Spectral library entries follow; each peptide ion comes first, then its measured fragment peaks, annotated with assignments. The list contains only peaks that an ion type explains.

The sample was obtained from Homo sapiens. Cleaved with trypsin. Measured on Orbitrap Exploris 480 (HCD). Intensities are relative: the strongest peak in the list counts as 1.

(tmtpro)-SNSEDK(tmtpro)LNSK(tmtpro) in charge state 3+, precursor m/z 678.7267
Ion at 305.214, int. 1.000 <tag ion>
Ion at 364.252, int. 0.102 <a1>
Ion at 392.246, int. 0.270 <b1>
Ion at 451.320, int. 0.612 <y1>
Ion at 506.290, int. 0.211 <b2>
Ion at 538.352, int. 0.484 <y2>
Ion at 565.326, int. 0.078 <a3>
Ion at 593.321, int. 0.130 <b3>
Ion at 599.394, int. 0.283 <y5²⁺>
Ion at 635.349, int. 0.172 <b6²⁺>
Ion at 652.394, int. 0.491 <y3>
Ion at 694.369, int. 0.085 <a4>
Ion at 722.364, int. 0.202 <b4>
Ion at 748.914, int. 0.128 <b8²⁺>
Ion at 764.947, int. 0.079 <y8²⁺>
Ion at 765.479, int. 0.223 <y4>
Ion at 792.431, int. 0.074 <b9²⁺>
Ion at 821.965, int. 0.067 <y9²⁺>
Ion at 822.467, int. 0.088 <y9²⁺ isotope>
Ion at 837.391, int. 0.716 <b5>
Confidence in the match: 0.99

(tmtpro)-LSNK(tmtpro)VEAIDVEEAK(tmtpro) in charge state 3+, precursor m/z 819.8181
Ion at 305.214, int. 0.902 <tag ion>
Ion at 390.304, int. 0.322 <a1>
Ion at 418.299, int. 0.671 <b1>
Ion at 451.320, int. 1.000 <y1>
Ion at 505.331, int. 0.233 <b2>
Ion at 522.357, int. 0.711 <y2>
Ion at 526.342, int. 0.319 <b4²⁺>
Ion at 575.876, int. 0.352 <b5²⁺>
Ion at 619.374, int. 0.179 <b3>
Ion at 640.397, int. 0.836 <b6²⁺>
Ion at 651.400, int. 0.551 <y3>
Ion at 675.916, int. 0.671 <b7²⁺>
Ion at 732.457, int. 0.280 <b8²⁺>
Ion at 762.433, int. 0.134 <y4-H2O>
Ion at 780.443, int. 0.504 <y4>
Ion at 789.971, int. 0.986 <b9²⁺>
Ion at 839.504, int. 0.106 <b10²⁺>
Ion at 879.511, int. 0.541 <y5>
Ion at 904.026, int. 0.193 <b11²⁺>
Ion at 968.548, int. 0.171 <b12²⁺>
Ion at 994.538, int. 0.534 <y6>
Ion at 1020.573, int. 0.111 <y13²⁺>
Ion at 1051.678, int. 0.109 <b4>
Ion at 1107.624, int. 0.253 <y7>
Ion at 1150.747, int. 0.076 <b5>
Ion at 1178.663, int. 0.279 <y8>
Ion at 1279.789, int. 0.188 <b6>
Ion at 1350.821, int. 0.108 <b7>
Ion at 1406.775, int. 0.123 <y10>
Ion at 1578.936, int. 0.193 <b9>
Confidence in the match: 0.99

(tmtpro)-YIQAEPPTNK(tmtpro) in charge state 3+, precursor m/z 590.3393
Ion at 136.076, int. 0.100 <immonium Y>
Ion at 167.118, int. 0.053 <int(PP-CO)>
Ion at 171.113, int. 0.181 <int(PT-CO)>
Ion at 173.092, int. 0.041 <int(AE-CO)>
Ion at 181.097, int. 0.084 <int(PT-H2O)>
Ion at 195.113, int. 0.082 <int(PP)>
Ion at 199.108, int. 0.159 <int(PT)>
Ion at 201.087, int. 0.089 <int(AE)>
Ion at 296.161, int. 0.043 <int(PPT)>
Ion at 305.214, int. 0.547 <tag ion>
Ion at 382.235, int. 0.381 <y4²⁺>
Ion at 410.202, int. 0.049 <int(PPTN)>
Ion at 421.756, int. 0.051 <y5-H2O²⁺>
Ion at 430.761, int. 0.971 <y5²⁺>
Ion at 440.283, int. 0.236 <a1>
Ion at 451.320, int. 0.580 <y1>
Ion at 468.278, int. 1.000 <b1>
Ion at 548.338, int. 0.072 <y2-NH3>
Ion at 553.366, int. 0.120 <a2>
Ion at 565.363, int. 0.423 <y2>
Ion at 581.361, int. 0.721 <b2>
Ion at 648.399, int. 0.043 <y3-H2O>
Ion at 666.410, int. 0.427 <y3>
Ion at 681.425, int. 0.074 <a3>
Ion at 709.420, int. 0.643 <b3>
Ion at 752.463, int. 0.070 <a4>
Ion at 763.464, int. 0.413 <y4>
Ion at 780.458, int. 0.327 <b4>
Ion at 860.516, int. 0.197 <y5>
Ion at 881.503, int. 0.098 <a5>
Ion at 909.499, int. 0.274 <b5>
Confidence in the match: 0.99

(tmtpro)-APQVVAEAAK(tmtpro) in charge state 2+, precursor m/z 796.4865
Ion at 198.124, int. 0.028 <int(PQ-CO)>
Ion at 226.119, int. 0.260 <int(PQ)>
Ion at 272.124, int. 0.019 <int(AEA)>
Ion at 305.214, int. 0.398 <tag ion>
Ion at 325.187, int. 0.253 <int(PQV)>
Ion at 348.257, int. 0.383 <a1>
Ion at 376.251, int. 1.000 <b1>
Ion at 424.255, int. 0.109 <int(PQVV)>
Ion at 451.320, int. 0.299 <y1>
Ion at 473.304, int. 0.020 <b2>
Ion at 495.292, int. 0.069 <int(PQVVA)>
Ion at 522.357, int. 0.210 <y2>
Ion at 573.368, int. 0.044 <a3>
Ion at 593.394, int. 0.207 <y3>
Ion at 601.363, int. 0.196 <b3>
Ion at 624.335, int. 0.053 <int(PQVVAE)>
Ion at 672.436, int. 0.082 <a4>
Ion at 700.431, int. 0.229 <b4>
Ion at 704.426, int. 0.022 <y4-H2O>
Ion at 705.411, int. 0.049 <y4-NH3>
Ion at 722.436, int. 0.132 <y4>
Ion at 793.473, int. 0.278 <y5>
Ion at 799.500, int. 0.177 <b5>
Ion at 870.537, int. 0.074 <b6>
Ion at 892.542, int. 0.158 <y6>
Ion at 991.610, int. 0.076 <y7>
Ion at 999.581, int. 0.108 <b7>
Ion at 1070.619, int. 0.053 <b8>
Ion at 1141.654, int. 0.040 <b9>
Ion at 1216.722, int. 0.213 <y9>
Confidence in the match: 0.99